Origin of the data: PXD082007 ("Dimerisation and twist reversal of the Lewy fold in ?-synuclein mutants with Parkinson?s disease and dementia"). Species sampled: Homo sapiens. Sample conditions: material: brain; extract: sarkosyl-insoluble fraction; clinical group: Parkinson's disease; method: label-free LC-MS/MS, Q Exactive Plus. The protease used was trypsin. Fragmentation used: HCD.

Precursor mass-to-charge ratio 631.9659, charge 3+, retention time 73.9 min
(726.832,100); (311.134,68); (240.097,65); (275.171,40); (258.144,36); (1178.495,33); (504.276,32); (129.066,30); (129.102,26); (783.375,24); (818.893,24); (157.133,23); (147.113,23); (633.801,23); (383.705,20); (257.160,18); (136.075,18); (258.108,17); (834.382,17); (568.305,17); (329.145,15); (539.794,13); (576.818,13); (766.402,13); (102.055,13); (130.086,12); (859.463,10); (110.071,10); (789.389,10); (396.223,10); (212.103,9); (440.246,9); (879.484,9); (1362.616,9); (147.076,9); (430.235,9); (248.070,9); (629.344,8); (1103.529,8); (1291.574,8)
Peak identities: {"147.113": "y1", "275.171": "y2", "859.463": "y7", "430.235": "y7^2", "1103.529": "y9", "633.801": "y10^2", "726.832": "y12^2", "783.375": "y13^2", "818.893": "y14^2", "258.108": "b2", "329.145": "b3", "129.102": "y1-H2O", "130.086": "y1-NH3", "257.160": "y2-H2O", "258.144": "y2-NH3", "240.097": "b2-H2O", "311.134": "b3-H2O", "102.055": "a1", "136.075": "Y immonium"}
Candidate peptides: {"EQAIGEYEDLRAEN[+0.9840]QK": "confident"}
Mods: deamidation on N14
Chemical formula: C79H124N22O32
Error: +0.4 ppm
Intensity explained: 64%
Bond coverage: 8 of 15
Source protein: Shootin-1 (SHTN1, A0MZ66)